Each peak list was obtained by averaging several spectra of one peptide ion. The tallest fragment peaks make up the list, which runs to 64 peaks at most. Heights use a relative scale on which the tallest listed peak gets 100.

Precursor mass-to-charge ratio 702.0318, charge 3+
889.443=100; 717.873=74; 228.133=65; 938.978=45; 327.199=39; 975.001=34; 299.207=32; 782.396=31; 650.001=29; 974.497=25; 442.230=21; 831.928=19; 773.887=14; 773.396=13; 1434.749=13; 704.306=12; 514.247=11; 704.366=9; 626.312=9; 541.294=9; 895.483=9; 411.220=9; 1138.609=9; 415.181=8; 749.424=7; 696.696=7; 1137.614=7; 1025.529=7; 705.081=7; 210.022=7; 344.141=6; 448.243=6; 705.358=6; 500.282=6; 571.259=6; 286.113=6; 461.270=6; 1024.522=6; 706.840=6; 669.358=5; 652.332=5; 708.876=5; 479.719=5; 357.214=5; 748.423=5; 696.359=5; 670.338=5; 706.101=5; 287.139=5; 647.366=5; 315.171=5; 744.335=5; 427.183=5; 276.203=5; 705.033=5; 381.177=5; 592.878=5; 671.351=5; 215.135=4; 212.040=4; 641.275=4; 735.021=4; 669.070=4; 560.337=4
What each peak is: 228.133 -> b3, 299.207 -> a4, 327.199 -> b4, 344.141 -> internal-DVE, 411.220 -> internal-PAEL, 427.183 -> internal-EPAE, 442.230 -> b5, 448.243 -> y8++, 461.270 -> y4, 541.294 -> b6, 560.337 -> y5, 626.312 -> y17+++, 647.366 -> y6, 650.001 -> y18+++, 652.332 -> b7-H2O, 669.358 -> y12++, 670.338 -> b7, 696.359 -> precursor-NH3+++, 696.696 -> precursor-NH3+++ isotope, 708.876 -> y13-H2O++, 717.873 -> y13++, 748.423 -> y7, 773.396 -> y14-H2O++, 773.887 -> y14-NH3++, 782.396 -> y14++, 831.928 -> y15++, 889.443 -> y16++, 895.483 -> y8, 938.978 -> y17++, 974.497 -> y18++, 975.001 -> y18++ isotope, 1024.522 -> y9, 1025.529 -> y9 isotope, 1137.614 -> y10, 1138.609 -> y10 isotope, 1434.749 -> y13
What it could be:
1) GVAVDVEPAELEFTSVGEKK - 0.99
Modifications: none
Chemical formula: C93H150N22O33
Monoisotopic mass: 2103.0736 Da
Matched intensity: 81%

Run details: Source organism: Zea mays. The technique used to fragment the peptides was CID.